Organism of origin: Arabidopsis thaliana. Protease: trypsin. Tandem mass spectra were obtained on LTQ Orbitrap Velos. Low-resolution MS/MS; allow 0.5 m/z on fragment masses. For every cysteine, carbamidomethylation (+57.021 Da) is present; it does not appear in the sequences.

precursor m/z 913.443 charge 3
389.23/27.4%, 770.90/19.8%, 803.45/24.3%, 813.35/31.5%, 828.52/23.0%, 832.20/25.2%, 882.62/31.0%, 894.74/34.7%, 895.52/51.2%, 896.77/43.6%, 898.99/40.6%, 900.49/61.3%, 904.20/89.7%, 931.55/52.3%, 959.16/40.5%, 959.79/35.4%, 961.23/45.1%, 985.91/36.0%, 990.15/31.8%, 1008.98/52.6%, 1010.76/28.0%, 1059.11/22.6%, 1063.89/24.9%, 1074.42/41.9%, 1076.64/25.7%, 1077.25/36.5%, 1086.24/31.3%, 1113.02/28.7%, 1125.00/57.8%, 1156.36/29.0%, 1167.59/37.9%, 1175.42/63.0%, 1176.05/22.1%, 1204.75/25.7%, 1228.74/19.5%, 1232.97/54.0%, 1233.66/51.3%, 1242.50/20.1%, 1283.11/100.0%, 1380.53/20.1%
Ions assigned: 389.23 (y3); 895.52 (b15-H2O++); 904.20 (b15++); 931.55 (y8); 1059.11 (y18++); 1125.00 (b19++); 1175.42 (b20++); 1232.97 (b21++); 1380.53 (b11)
Suggested sequence: YCGQLQ(deam)MIQEQISNLEAQITDVR
Confidence in the match: very low
Close rivals: YCGQLQMIQEQ(deam)ISNLEAQITDVR, very low; YCGQLQMIQ(deam)EQISNLEAQITDVR, very low; YCGQ(deam)LQMIQEQISNLEAQITDVR, very low
The fragments leave the site open.
Observed mass: 2737.307 Da